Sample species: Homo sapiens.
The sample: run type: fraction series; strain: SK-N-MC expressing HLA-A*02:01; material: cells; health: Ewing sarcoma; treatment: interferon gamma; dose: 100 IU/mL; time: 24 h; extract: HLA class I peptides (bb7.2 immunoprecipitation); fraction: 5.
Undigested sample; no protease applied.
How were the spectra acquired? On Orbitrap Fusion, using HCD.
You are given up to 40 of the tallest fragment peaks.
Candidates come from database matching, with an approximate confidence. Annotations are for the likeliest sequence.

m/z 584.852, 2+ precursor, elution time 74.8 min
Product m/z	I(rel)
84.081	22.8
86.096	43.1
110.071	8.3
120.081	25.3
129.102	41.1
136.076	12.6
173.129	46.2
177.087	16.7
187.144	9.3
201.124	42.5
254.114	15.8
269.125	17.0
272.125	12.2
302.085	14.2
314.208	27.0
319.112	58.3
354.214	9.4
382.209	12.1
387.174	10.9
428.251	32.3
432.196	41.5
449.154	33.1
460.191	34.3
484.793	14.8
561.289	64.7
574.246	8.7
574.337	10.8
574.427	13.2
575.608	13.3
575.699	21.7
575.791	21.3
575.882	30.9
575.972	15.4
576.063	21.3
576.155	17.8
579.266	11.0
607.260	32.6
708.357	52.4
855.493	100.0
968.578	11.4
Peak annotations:
84.081  imm K-NH3
86.096  imm L/I
173.129  a2
201.124  b2
269.125  PGN internal
314.208  b3
382.209  LPGN internal
428.251  y8++
484.793  y9++
855.493  y8
968.578  y9
Match: SLLPGNLVEKV
Posterior probability: 0.60
Alternative assignments: none of these - 0.40